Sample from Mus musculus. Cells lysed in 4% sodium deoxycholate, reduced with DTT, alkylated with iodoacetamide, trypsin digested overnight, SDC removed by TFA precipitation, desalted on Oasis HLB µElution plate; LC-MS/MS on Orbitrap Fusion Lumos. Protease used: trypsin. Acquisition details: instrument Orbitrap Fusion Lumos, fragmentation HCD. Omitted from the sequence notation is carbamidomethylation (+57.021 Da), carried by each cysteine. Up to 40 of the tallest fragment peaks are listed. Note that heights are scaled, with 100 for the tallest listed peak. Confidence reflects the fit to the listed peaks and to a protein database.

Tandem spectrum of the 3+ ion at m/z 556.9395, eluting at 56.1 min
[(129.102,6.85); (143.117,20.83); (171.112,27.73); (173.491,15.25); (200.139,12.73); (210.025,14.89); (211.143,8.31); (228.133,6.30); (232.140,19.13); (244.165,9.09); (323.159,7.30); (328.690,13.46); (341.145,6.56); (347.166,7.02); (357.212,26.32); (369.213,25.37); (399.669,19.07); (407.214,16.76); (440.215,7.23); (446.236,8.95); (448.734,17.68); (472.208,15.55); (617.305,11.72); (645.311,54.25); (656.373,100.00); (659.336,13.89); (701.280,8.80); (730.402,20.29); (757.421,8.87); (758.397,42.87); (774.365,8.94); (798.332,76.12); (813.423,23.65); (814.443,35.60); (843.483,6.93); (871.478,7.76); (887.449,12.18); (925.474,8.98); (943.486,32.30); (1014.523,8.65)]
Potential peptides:
  NRYPNILPNDHCR (confidence 0.90)
PTMs: only the fixed ones; Elemental formula: C70H109N25O21S; Calculated mass: 1667.7951 Da; Precursor mass error: +1.0 ppm; Share of listed intensity explained: 34%; Bond coverage: 5 of 12; Protein match: Receptor-type tyrosine-protein phosphatase epsilon (Ptpre, P49446); Organism: Mus musculus
Annotated peaks: b5++ 323.159, y6++ 399.669, int LPND 440.215, y3 472.208, b5 645.311, y5 701.280, a6 730.402, b6 758.397, y6 798.332, a7 843.483, b7 871.478
Probable second peptide in the scan: VAEGTPLVDGR (2+, m/z 557.30): b2 171.112, y2 232.140, y3 347.166, y4 446.236, y6 656.373, y7 757.421, y8 814.443, y9 943.486, y10 1014.523